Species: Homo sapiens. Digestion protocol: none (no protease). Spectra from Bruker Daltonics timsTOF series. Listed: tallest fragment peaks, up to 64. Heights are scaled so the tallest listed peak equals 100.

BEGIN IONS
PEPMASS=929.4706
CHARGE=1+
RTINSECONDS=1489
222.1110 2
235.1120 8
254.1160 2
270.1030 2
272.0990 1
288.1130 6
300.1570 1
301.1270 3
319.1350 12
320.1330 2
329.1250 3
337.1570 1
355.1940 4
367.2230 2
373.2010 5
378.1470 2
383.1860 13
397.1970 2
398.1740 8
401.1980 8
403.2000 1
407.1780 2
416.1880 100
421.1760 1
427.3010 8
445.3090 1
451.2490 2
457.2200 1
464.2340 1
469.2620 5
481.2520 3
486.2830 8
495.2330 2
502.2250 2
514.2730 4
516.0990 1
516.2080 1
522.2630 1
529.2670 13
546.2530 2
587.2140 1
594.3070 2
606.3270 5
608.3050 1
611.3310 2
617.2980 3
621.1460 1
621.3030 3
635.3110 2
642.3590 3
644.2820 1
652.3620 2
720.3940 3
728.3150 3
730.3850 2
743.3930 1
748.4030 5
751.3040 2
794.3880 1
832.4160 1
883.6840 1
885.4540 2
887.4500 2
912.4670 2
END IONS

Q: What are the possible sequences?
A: GETLIPHY
Estimated probability: 99%

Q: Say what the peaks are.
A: [(319.1350, "y2"), (416.1880, "y3"), (529.2670, "y4"), (642.3590, "y5"), (743.3930, "y6"), (288.1130, "b3"), (401.1980, "b4"), (514.2730, "b5"), (611.3310, "b6"), (748.4030, "b7"), (301.1270, "y2-H2O"), (398.1740, "y3-H2O"), (383.1860, "b4-H2O"), (730.3850, "b7-H2O"), (373.2010, "a4"), (486.2830, "a5"), (720.3940, "a7"), (235.1120, "int(PH)"), (320.1330, "y2 13C")]

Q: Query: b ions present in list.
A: b3, b4, b5, b6 and b7.

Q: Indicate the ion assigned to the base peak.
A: m/z 416.1880 represents y3, namely the last 3 residues (PHY), charge 1+.